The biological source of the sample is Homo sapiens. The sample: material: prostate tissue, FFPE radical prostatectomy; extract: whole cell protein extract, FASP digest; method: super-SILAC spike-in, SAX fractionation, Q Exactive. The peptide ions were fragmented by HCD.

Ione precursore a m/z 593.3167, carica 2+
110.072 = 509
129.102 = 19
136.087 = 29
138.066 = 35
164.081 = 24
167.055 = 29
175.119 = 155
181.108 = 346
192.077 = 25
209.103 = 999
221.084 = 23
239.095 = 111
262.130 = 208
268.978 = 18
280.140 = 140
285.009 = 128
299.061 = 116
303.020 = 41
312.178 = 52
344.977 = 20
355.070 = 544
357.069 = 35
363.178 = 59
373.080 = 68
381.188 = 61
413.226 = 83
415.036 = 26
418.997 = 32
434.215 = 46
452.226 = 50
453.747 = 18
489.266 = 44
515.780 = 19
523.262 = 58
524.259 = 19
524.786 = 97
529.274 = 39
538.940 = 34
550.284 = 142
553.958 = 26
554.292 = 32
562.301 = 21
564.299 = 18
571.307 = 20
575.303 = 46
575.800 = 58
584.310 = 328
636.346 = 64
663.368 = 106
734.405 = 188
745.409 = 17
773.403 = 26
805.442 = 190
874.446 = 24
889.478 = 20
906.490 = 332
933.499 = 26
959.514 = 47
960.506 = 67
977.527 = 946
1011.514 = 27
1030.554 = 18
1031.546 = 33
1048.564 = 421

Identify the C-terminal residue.
Arginine (R).

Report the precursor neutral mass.
1184.619 Da; that is (m/z − 1.00728) times 2.

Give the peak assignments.
175.119  y1 +R
312.178  y2 +H
413.226  y3 +T
550.284  y4 +H
663.368  y5 +L
734.405  y6 +A
805.442  y7 +A
906.490  y8 +T
453.747  y8^2+
977.527  y9 +A
489.266  y9^2+
1048.564  y10 +A
524.786  y10^2+
209.103  b2 +HA
280.140  b3 +A
381.188  b4 +T
452.226  b5 +A
523.262  b6 +A
636.346  b7 +L
773.403  b8 +H
874.446  b9 +T
1011.514  b10 +H
959.514  y9-18
960.506  y9-17
1030.554  y10-18
1031.546  y10-17
515.780  y10-18^2+
363.178  b4-18
434.215  b5-18
181.108  a2
745.409  a8
584.310  precursor-18^2+
110.072  imm H

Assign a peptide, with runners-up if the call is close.
HAATAALHTHR
Estimated confidence: confident